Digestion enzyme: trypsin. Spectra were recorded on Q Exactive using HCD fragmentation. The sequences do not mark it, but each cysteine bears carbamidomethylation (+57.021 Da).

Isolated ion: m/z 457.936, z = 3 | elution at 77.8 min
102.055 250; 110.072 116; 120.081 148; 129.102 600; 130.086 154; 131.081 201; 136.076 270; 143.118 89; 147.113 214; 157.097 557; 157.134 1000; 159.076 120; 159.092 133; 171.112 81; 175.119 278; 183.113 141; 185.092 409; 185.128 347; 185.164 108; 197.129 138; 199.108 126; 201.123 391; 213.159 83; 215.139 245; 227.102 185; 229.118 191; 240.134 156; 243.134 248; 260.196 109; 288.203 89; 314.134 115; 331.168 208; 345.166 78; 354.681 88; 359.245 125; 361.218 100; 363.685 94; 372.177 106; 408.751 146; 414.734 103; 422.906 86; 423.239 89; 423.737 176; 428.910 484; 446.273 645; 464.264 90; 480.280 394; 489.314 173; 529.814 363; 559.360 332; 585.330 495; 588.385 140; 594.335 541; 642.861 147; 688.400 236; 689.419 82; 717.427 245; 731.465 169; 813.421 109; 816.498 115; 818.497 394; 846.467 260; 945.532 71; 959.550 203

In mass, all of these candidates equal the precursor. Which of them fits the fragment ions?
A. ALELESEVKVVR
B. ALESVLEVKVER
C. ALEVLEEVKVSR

C. b and y ions matched: 7 for A, 4 for B and 12 for C.

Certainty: probable
Explained peaks: a2+ = 157.134; y10++ = 594.335; y10-H2O++ = 585.330; y8++ = 480.280; y9++ = 529.814; b2+ = 185.128; y1+ = 175.119; y7+ = 846.467; Imm-E = 102.055; y6+ = 717.427; y8+ = 959.550; y7++ = 423.737; y4+ = 489.314; y5+ = 588.385; internal LEE = 372.177; y7-H2O++ = 414.734; y3+ = 361.218